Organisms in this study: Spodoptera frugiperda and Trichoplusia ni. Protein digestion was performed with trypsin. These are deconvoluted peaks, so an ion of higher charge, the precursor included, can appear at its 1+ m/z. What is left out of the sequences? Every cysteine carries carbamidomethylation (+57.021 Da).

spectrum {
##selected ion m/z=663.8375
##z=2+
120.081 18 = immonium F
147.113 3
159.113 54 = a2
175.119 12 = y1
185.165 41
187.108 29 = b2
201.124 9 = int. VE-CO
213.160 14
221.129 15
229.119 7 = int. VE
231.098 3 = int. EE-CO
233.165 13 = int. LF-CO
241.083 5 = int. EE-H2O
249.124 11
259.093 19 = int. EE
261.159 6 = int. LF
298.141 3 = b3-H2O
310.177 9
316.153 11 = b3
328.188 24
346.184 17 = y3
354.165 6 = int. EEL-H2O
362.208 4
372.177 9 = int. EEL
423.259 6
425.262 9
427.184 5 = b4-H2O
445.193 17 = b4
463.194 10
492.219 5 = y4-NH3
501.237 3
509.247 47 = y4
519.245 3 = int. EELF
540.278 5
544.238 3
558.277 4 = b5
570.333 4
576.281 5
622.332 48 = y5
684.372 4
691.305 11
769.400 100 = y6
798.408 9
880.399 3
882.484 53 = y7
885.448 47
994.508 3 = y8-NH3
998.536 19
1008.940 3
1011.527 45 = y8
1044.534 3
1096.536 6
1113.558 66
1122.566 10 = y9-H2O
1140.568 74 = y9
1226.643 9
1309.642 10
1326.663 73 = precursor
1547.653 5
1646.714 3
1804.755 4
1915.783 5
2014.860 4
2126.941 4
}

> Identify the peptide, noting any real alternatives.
{"SVEELFIYGNR": 0.99}